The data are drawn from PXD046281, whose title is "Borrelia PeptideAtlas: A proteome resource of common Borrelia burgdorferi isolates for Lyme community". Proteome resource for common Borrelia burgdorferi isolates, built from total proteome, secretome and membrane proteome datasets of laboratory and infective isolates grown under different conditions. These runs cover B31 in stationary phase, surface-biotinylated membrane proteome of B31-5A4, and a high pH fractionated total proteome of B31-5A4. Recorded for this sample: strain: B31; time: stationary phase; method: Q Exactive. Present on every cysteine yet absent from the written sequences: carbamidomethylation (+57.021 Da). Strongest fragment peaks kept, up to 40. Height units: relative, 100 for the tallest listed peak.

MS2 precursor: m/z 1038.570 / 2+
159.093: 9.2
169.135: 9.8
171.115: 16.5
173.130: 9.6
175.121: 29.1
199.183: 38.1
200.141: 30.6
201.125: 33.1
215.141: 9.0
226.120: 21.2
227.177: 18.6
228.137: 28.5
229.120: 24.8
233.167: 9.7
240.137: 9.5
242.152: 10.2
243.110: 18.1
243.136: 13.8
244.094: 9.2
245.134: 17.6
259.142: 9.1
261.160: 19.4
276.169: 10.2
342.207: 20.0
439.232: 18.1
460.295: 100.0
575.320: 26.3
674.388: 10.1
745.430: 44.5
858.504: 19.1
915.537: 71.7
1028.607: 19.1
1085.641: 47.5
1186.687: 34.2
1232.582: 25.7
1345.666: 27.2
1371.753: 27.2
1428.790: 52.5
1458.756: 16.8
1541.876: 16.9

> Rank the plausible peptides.
DLIIIGGGAT[Phospho]GLGIAVDAITR
Match probability: 99%

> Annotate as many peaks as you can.
IG internal 171.115; y(1) 175.121; LI-CO internal 199.183; a(2) 201.125; IT internal 215.141; LI internal 227.177; IGG internal 228.137; b(2) 229.120; GIA internal 242.152; GGGA internal 243.110; y(2)-NH3 259.142; y(2) 276.169; b(3) 342.207; y(4) 460.295; y(5) 575.320; y(6) 674.388; y(7) 745.430; y(8) 858.504; y(9) 915.537; y(10) 1028.607; y(11) 1085.641

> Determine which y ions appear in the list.
y1, y2, y4, y5, y6, y7, y8, y9, y10 and y11.

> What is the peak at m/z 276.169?
The m/z 276.169 peak is y(2), meaning the last 2 residues (TR), charge 1+.

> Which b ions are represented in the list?
b2 and b3.